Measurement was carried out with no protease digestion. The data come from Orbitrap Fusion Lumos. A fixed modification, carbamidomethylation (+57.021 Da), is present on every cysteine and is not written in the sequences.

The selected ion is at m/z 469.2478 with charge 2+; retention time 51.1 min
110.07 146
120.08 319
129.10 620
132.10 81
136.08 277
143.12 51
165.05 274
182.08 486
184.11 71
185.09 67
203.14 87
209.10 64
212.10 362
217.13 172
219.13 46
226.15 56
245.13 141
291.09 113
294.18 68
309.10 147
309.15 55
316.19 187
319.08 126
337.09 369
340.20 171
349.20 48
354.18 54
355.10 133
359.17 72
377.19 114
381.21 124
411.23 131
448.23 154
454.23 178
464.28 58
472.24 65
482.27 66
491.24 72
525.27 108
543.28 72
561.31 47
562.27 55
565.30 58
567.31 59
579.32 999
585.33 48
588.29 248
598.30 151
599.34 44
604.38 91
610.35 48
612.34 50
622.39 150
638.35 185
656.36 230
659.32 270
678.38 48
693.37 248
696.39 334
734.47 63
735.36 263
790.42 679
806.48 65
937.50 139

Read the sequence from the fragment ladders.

Converting the precursor at m/z 469.2478 (2+) to neutral mass gives 936.481 Da.

y ladder from the C-terminus, baseline water + proton = 19.018:
y1 132.10: +113.08 = L/I
y2 203.14: +71.04 = A
y3 340.20: +137.06 = H
y4 411.23: +71.03 = A
y5 482.27: +71.04 = A
y6 579.32: +97.05 = P
y7 693.37: +114.05 = N
y8 790.42: +97.05 = P
Between the last y ion and the whole peptide (MH+): 147.07 = F

Stepping through the b ions from the N-terminus, beginning from a proton (1.007):
b2 245.13: +244.12 = perhaps F + P, or L/I + M (order unknown)
b3 359.17: +114.04 = N
b? 598.30: +239.13 = a gap of unknown composition
b? 735.36: +137.06 = H
(MH+ - H2O) less the final b ion: 184.12 = perhaps A + L/I (order unknown)

The peptide in the match is FPNPAAHAL, at 936.482 Da by calculation. The mass differences alone cannot distinguish L from I.

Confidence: 99%
Fragment assignments: 132.10 (y(1)) | 203.14 (y(2)) | 340.20 (y(3)) | 411.23 (y(4)) | 482.27 (y(5)) | 579.32 (y(6)) | 693.37 (y(7)) | 790.42 (y(8)) | 245.13 (b(2)) | 359.17 (b(3)) | 598.30 (b(6)) | 735.36 (b(7)) | 217.13 (a(2)) | 309.15 (PNP internal) | 377.19 (PAAH internal) | 448.23 (PAAHA internal) | 588.29 (PNPAAH internal) | 110.07 (H immonium) | 120.08 (F immonium)